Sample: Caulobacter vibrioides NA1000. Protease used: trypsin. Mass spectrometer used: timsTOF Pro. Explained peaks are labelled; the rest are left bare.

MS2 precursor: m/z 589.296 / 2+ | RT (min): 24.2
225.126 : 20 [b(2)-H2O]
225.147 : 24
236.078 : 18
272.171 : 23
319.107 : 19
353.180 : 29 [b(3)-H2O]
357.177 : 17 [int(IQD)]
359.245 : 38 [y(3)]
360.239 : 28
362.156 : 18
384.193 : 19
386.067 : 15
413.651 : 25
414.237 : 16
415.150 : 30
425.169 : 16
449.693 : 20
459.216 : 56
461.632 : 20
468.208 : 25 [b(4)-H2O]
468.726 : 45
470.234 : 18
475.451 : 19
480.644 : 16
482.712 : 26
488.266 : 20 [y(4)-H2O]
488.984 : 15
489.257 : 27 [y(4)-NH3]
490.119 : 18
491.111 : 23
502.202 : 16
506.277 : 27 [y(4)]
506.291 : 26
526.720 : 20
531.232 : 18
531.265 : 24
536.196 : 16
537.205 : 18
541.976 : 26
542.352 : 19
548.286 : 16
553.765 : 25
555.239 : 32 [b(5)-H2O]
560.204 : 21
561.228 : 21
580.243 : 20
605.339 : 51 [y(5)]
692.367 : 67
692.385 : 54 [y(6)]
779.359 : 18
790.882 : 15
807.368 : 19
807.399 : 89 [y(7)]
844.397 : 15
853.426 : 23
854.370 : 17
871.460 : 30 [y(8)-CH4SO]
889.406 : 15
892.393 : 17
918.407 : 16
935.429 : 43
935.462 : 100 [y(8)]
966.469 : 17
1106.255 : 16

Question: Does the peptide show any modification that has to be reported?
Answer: Yes, modified as follows: oxidation on M7.

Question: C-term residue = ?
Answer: Arginine [R].

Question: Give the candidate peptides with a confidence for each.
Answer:
#1 EIQDSVM[Oxidation]AIR (99%)

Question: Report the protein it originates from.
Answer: Chemotaxis protein CheA (cheAI, A0A0H3C5E9), residues 414 to 423.

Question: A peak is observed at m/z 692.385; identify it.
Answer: Assignment for m/z 692.385: y(6), i.e. the last 6 residues (SVMAIR), charge 1+.